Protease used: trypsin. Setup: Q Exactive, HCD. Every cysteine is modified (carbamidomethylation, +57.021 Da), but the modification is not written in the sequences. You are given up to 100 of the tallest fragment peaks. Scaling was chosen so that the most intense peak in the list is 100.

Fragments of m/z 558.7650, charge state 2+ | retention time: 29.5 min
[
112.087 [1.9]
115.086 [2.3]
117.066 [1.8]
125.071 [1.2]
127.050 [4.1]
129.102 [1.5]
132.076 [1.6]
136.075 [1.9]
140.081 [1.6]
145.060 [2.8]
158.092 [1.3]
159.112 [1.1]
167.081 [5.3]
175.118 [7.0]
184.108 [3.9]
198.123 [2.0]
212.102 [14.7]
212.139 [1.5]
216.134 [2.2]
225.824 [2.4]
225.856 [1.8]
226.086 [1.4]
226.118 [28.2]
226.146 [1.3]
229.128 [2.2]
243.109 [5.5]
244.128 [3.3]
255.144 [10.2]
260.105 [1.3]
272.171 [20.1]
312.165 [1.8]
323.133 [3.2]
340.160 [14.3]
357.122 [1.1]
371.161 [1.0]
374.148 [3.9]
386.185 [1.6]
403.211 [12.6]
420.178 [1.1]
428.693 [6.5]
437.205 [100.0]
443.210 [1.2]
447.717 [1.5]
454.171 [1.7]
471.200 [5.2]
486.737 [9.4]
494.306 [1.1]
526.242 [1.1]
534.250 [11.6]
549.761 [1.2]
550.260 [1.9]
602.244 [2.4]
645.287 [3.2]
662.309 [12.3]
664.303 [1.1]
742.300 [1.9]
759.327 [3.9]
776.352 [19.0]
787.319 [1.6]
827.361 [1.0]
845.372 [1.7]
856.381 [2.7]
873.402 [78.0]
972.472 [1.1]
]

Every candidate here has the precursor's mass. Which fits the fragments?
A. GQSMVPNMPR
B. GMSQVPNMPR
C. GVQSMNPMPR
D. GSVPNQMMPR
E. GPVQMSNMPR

Select D (GSVPNQMMPR). Per candidate, the matched b and y ions number 4 for A, 4 for B, 4 for C, 12 for D and 4 for E.

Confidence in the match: almost certain, 99%
Assigned peaks: 112.087 [imm R-NH3], 117.066 [a2], 127.050 [b2-H2O], 145.060 [b2], 158.092 [y1-NH3], 175.118 [y1], 184.108 [internal PN-CO], 212.102 [internal PN], 216.134 [a3], 226.118 [b3-H2O], 243.109 [internal NQ], 244.128 [b3], 255.144 [y2-NH3], 260.105 [internal QM], 272.171 [y2], 340.160 [internal PNQ], 374.148 [internal NQM], 386.185 [y3-NH3], 403.211 [y3], 428.693 [y7-NH3++], 437.205 [y7++], 471.200 [internal PNQM], 486.737 [y8++], 534.250 [y4], 549.761 [prec-H2O++], 602.244 [internal PNQMM], 645.287 [y5-NH3], 662.309 [y5], 759.327 [y6-NH3], 776.352 [y6], 856.381 [y7-NH3], 873.402 [y7], 972.472 [y8]